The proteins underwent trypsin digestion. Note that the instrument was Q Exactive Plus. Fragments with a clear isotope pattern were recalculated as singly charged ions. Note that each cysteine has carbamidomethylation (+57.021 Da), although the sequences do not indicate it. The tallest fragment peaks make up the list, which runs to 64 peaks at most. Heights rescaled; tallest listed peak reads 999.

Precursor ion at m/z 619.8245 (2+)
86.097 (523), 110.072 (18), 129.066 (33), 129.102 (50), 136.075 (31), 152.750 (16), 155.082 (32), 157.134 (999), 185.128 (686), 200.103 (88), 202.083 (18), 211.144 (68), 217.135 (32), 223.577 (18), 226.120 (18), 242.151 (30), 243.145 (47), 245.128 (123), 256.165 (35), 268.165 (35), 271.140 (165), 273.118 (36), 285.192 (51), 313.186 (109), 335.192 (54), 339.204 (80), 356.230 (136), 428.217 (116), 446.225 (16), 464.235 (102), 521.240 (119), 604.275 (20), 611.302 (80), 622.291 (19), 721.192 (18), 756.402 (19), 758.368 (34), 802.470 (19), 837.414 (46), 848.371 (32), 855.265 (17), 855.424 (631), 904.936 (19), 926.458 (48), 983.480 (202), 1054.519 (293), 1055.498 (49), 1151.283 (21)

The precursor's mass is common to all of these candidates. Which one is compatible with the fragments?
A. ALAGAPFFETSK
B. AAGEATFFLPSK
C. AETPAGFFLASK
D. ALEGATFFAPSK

It's A: ALAGAPFFETSK.

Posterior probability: 0.99
Fragment annotation: a2 157.134; b2 185.128; y7 855.424; immonium L/I 86.097; y10 1054.519; y9 983.480; internal PF 245.128; internal PFFE 521.240; y7(2+) 428.217; b4 313.186; y4 464.235; internal AGA 200.103; y5 611.302; y3 335.192; a4 285.192; y1-H2O 129.102; y8 926.458; y7-H2O 837.414; b3 256.165; y6 758.368; internal AG 129.066; internal PF-CO 217.135; internal LAG 242.151; internal PFFET 622.291; internal GAP 226.120; y4-H2O 446.225